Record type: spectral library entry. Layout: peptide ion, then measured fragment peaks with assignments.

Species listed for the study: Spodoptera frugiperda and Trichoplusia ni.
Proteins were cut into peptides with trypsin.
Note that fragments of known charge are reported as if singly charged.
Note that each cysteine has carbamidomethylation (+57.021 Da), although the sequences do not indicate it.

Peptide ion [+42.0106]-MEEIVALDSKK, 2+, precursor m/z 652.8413
120.080 6
124.023 3
129.102 16 y(1)-H2O
132.032 4
146.064 7 a(1)
147.113 6 y(1)
149.044 4
174.059 17 b(1)
175.118 6
185.797 4
215.140 5 internal EI-CO
243.133 6 internal EI
259.093 30 internal EE
263.556 4
271.859 4
303.101 23 b(2)
341.020 5
355.068 7
356.073 7
357.069 18
359.028 24
361.026 27
362.239 6 y(3)
429.087 16
431.089 39
432.144 46 b(3)
474.284 8
492.299 7
506.297 7
545.230 27 b(4)
557.820 5
561.574 5
590.356 19 y(5)
609.157 5
644.332 22 prec-NH3 2+
661.389 45 y(6)
760.456 96 y(7)
873.543 36 y(8)
947.566 56
1002.581 25 y(9)
1033.066 6
1131.623 13 y(10)
1291.444 5
1304.686 100 prec
How sure: near certain

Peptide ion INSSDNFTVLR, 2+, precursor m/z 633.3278
134.060 3
157.061 1
157.134 7
173.128 4 internal TV-CO
174.087 1 internal NS-CO
175.119 12 y(1)
183.113 10 internal TV-H2O
185.129 4
187.108 1
200.140 6 a(2)
201.123 3 internal TV
202.083 5 internal NS
211.107 8 b(2)-NH3
228.134 21 b(2)
268.166 4
270.145 1
286.176 4
288.203 10 y(2)
315.167 3 b(3)
348.118 2
361.199 1
366.132 2
387.271 6 y(3)
419.157 1
437.169 1
474.283 3
479.288 1
488.319 18 y(4)
545.276 1
565.226 1
567.783 4 y(10)-H2O 2+
602.344 6
635.388 15 y(5)
661.349 3
701.407 8
721.360 1
722.366 3
723.350 1
749.432 29 y(6)
774.441 2
793.399 7
829.478 7
847.423 1
864.456 31 y(7)
875.486 4
879.435 10
880.436 31
900.516 5
901.503 3
951.491 38 y(8)
978.492 3
979.509 8
1020.507 9 y(9)-H2O
1035.527 5
1038.522 100 y(9)
1048.508 5
1049.525 1
1079.560 1
1080.549 11
1134.553 3 y(10)-H2O
1135.544 11 y(10)-NH3
1136.530 3
1152.566 47 y(10)
1163.528 7
How sure: near certain

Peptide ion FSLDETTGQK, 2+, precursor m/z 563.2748
120.081 89 immonium F
127.870 6
129.103 16 y(1)-H2O
130.086 8 y(1)-NH3
147.113 9 y(1)
149.045 11
162.092 10
163.104 6
167.054 9
175.119 14
178.209 34
201.124 8 internal SL
207.111 55 a(2)
226.158 8
235.108 32 b(2)
244.166 47
332.194 12 y(3)
475.005 39
475.250 45
502.252 9
534.291 17 y(5)
663.331 37 y(6)
778.354 100 y(7)
855.542 35
883.547 71
891.442 94 y(8)
978.485 83 y(9)
How sure: near certain

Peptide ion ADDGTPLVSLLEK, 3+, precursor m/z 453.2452
129.103 4 y(1)-H2O
133.278 3
135.299 3
141.066 13
144.137 3
146.207 3
147.113 18 y(1)
159.077 13 a(2)
173.129 13 internal SL-CO
183.149 17 internal PL-CO
187.072 14 b(2)
199.180 4
201.124 16 internal SL
211.145 17 internal PL
240.134 5
243.134 7 internal LE
258.145 22 y(2)-H2O
264.517 4
265.118 4
274.104 4 a(3)
276.155 29 y(2)
282.181 20 internal LVS-H2O
284.126 6
300.191 12 internal LVS
302.099 4 b(3)
314.209 4 internal SLL
341.146 6
356.222 5
389.239 36 y(3)
424.145 4
442.159 28 b(5)-H2O
443.248 4 internal SLLE
443.327 4
449.783 7 y(8) 2+
460.169 27 b(5)
524.297 4
539.208 15 b(6)-H2O
551.257 4
557.221 13 b(6)
589.357 100 y(5)
652.295 5 b(7)-H2O
688.423 92 y(6)
801.511 17 y(7)
898.569 13 y(8)
How sure: near certain

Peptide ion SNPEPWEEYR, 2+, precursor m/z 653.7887
129.102 1
147.113 2
175.119 2 y(1)
185.056 2 b(2)-NH3
187.143 1
199.108 13 internal PE-CO
202.082 9 b(2)
227.103 16 internal PE
239.095 2
255.146 1
256.146 1 internal PW-CO
282.108 1 b(3)-NH3
284.140 3 internal PW
338.183 4 y(2)
356.072 1
357.068 2
359.028 7
361.029 4
430.091 1
431.089 1
467.225 2 y(3)
544.748 1
596.266 5 y(4)
782.350 3 y(5)
879.401 100 y(6)
880.220 1
990.436 1 y(7)-H2O
1008.448 5 y(7)
1105.496 33 y(8)
1230.525 1
How sure: near certain